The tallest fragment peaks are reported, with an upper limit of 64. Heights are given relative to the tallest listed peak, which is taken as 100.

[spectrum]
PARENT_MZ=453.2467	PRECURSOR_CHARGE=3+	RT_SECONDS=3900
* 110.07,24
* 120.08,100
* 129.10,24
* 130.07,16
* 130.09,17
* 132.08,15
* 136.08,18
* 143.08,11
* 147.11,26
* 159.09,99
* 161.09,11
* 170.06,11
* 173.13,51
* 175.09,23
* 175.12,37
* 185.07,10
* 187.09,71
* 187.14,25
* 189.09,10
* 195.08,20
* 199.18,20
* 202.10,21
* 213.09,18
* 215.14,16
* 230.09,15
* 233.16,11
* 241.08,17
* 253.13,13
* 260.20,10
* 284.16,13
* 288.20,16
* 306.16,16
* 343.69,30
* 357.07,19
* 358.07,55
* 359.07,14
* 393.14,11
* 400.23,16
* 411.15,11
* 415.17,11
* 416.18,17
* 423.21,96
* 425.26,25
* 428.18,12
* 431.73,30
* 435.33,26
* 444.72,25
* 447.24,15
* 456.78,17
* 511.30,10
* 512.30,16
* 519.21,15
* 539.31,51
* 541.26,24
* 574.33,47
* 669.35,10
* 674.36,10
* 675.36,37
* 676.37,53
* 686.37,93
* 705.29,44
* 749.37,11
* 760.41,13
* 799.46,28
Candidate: QESTLIFNHLR
ID confidence: 0.99
Modifications: none; Calculated mass: 1356.7150 Da; Mass error: +2.4 ppm; Protein: Predicted GTPase-activating protein (A0A0F7SID3); Order not shown by the fragments: Q1-T4
Peaks accounted for:
ion	m/z
y1	175.12
y2	288.20
y3	425.26
y4	539.31
y5	686.37
y5(2+)	343.69
y6	799.46
y6(2+)	400.23
y7(2+)	456.78
y5-17	669.35
b2-17	241.08
b4-18	428.18
b5-18	541.26
precursor-18(3+)	447.24
imm. H	110.07
imm. F	120.08

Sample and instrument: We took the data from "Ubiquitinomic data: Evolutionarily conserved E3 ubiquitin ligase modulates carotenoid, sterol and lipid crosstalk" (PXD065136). The sample was taken from Phaffia rhodozyma. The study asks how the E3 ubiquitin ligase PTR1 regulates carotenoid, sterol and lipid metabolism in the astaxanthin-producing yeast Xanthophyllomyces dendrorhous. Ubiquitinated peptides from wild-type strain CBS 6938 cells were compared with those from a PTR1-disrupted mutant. Experimental condition: strain: CBS 6938; genotype: wild type; material: cells; time: 12 h culture; extract: K-ε-GG ubiquitin remnant peptide enrichment. Protein cleavage by trypsin. The instrument in this experiment was Q Exactive HF-X; ions were fragmented by HCD.